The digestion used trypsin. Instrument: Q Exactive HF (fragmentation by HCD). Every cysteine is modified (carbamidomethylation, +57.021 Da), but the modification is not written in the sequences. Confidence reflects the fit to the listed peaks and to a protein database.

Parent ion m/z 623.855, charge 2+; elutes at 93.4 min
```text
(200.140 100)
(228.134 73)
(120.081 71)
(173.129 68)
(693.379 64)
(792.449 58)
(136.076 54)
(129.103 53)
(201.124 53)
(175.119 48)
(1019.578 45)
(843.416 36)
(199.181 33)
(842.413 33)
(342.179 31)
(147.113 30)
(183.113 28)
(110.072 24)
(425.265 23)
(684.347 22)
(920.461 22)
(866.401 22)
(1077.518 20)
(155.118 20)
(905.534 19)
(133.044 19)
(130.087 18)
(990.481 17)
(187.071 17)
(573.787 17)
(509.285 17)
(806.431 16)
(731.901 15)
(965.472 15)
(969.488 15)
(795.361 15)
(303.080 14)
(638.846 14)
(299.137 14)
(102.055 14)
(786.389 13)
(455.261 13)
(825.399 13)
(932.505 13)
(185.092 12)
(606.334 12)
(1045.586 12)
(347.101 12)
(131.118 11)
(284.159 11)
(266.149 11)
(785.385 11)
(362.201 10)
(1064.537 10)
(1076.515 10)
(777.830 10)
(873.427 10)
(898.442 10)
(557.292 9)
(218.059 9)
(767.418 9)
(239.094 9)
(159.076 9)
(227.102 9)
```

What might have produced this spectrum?
NLNLVSSTASIK
Confidence: secure, 99%

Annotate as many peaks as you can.
y1-H2O 129.103 | y1-NH3 130.087 | y1 147.113 | a2 200.140 | b2 228.134 | b3 342.179 | b4 455.261 | y7 693.379 | y8 792.449 | y9 905.534 | y10 1019.578
Another precursor seems to contribute: LSLCGEESFGTGSDHIR (3+, m/z 622.29): y1 175.119 | b2 201.124 | y3 425.265 | y6 684.347 | y8 842.413 | y10 1076.515